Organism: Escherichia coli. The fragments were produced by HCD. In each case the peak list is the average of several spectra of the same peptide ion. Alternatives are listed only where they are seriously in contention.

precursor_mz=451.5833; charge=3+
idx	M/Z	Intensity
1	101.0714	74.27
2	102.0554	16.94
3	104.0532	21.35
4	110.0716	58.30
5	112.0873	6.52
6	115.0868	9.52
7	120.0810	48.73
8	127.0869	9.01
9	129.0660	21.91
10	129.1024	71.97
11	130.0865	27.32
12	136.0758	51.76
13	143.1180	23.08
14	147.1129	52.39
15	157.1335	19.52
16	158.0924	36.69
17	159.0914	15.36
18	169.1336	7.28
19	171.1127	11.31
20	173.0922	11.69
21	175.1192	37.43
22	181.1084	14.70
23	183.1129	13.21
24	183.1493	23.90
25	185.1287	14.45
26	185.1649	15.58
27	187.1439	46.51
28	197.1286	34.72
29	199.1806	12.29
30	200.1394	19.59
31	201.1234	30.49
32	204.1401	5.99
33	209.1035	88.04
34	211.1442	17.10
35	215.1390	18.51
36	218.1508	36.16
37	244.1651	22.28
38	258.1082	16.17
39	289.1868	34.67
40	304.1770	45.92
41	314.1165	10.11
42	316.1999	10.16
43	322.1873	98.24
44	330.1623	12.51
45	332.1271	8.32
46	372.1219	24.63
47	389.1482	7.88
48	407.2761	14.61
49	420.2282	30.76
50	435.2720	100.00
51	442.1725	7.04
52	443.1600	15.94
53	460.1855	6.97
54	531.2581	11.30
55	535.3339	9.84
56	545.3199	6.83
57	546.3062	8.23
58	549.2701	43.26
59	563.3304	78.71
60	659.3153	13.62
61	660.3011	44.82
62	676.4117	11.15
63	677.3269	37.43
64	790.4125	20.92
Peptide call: HALLQIQEMAAK
Assignment confidence: 0.99
Competing matches: none close
Mods: none
Chemical formula: C59H101N17O17S
Calculated mass: 1351.7282 Da
Explained intensity: 69%
Taxon: Escherichia coli
Peak labels:
101.0714 immonium Q
102.0554 immonium E
104.0532 immonium M
110.0716 immonium H
129.1024 y1-H2O
130.0865 y1-NH3
147.1129 y1
157.1335 AL-CO internal
181.1084 a2
185.1287 AL internal
200.1394 y2-H2O
201.1234 y2-NH3
209.1035 b2
218.1508 y2
258.1082 QE internal
289.1868 y3
304.1770 b3-H2O
314.1165 EMA-H2O internal
322.1873 b3
330.1623 y6-H2O++
332.1271 EMA internal
389.1482 QEM internal
407.2761 a4
420.2282 y4
435.2720 b4
460.1855 QEMA internal
531.2581 y5-H2O
535.3339 a5
545.3199 b5-H2O
546.3062 b5-NH3
549.2701 y5
563.3304 b5
659.3153 y6-H2O
660.3011 y6-NH3
676.4117 b6
677.3269 y6
790.4125 y7